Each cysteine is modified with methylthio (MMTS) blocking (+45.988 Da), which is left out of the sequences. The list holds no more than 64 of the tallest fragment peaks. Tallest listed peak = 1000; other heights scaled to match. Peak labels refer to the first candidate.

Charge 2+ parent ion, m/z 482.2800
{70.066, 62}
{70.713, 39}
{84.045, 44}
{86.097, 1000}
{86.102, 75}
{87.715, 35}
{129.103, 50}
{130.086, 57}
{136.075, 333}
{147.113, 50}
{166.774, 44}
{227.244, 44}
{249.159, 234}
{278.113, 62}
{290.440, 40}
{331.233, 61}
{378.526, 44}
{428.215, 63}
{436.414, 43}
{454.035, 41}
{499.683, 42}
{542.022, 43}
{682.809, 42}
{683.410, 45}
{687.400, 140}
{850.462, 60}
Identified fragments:
Imm-E-H2O: 84.045
Imm-L/I: 86.097
y1-H2O: 129.103
y1-NH3: 130.086
Imm-Y: 136.075
y1: 147.113
a2: 249.159
int. YN: 278.113
y3: 331.233
int. NLEA: 428.215
y6: 687.400
y7: 850.462
Putative peptide: IYNLEAIK
ID confidence: 95%
Mods: none | Formula: C45H74N10O13 | Theoretical neutral mass: 962.5437 Da | Bond coverage: 4 of 7 | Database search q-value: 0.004 | From protein: Skin secretory protein xP2-like isoform X1 (LOC103514141, A0A1S3D9I6) | Protein positions: 120-127 | Stretches of unproven order: N3-E5, A6-I7

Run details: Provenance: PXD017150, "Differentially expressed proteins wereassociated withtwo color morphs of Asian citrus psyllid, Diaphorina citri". Species sampled: Diaphorina citri. Cleavage enzyme: trypsin. Which instrument? Q Exactive.